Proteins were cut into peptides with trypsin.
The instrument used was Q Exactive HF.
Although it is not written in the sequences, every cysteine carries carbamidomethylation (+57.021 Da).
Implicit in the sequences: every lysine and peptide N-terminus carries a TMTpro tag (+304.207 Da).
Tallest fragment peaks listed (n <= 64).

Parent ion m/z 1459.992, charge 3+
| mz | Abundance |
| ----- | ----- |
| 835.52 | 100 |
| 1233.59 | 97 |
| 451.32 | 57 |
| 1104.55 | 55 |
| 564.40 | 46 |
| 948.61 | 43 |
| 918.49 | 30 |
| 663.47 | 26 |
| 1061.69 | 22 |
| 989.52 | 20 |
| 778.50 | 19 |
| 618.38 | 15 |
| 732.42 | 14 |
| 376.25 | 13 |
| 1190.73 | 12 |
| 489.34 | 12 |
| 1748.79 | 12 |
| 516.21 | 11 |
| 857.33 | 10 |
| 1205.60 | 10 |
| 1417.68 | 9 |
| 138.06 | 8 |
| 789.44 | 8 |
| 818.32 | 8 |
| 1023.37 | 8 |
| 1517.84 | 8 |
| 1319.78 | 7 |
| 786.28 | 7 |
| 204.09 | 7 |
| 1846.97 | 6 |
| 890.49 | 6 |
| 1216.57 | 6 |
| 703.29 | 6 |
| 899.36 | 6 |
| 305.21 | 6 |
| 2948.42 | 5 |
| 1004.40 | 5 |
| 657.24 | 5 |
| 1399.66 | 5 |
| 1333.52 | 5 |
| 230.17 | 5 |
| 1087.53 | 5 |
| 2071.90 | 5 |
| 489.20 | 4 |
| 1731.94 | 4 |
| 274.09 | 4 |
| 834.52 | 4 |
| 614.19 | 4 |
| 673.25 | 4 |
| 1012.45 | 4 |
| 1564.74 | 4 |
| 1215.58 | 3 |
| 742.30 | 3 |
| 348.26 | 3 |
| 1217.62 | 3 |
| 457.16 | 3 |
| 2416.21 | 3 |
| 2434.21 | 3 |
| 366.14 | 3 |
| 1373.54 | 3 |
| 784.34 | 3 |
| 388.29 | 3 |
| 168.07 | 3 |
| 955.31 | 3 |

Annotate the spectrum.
{"451.32": "y1 +K", "564.40": "y2 +L", "663.47": "y3 +V", "778.50": "y4 +D", "835.52": "y5 +G", "948.61": "y6 +L", "1061.69": "y7 +L", "1190.73": "y8 +E", "1319.78": "y9 +E", "376.25": "b1 +A", "489.34": "b2 +L", "618.38": "b3 +E", "732.42": "b4 +N", "789.44": "b5 +G", "918.49": "b6 +E", "989.52": "b7 +A", "1104.55": "b8 +D", "1233.59": "b9 +E", "1417.68": "b11 +PS", "1564.74": "b12 +F", "1517.84": "y11-H3PO4", "1731.94": "y13-H3PO4", "1846.97": "y14-H3PO4", "2434.21": "y19-H3PO4", "1217.62": "y19-H3PO4 2+", "1087.53": "b8-NH3", "1215.58": "b9-H2O", "1216.57": "b9-NH3", "1399.66": "b11-H2O", "1748.79": "b14-H3PO4", "348.26": "a1", "890.49": "a6", "1205.60": "a9", "457.16": "internal DPED", "489.20": "internal PEDF", "614.19": "internal PSFS[Phospho]D", "703.29": "internal PEDFVD", "305.21": "cleaved tag"}

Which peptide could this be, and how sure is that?
ALENGEADEPSFS[Phospho]DPEDFVDDVS[Phospho]EEELLGDVLK (confidence 98%)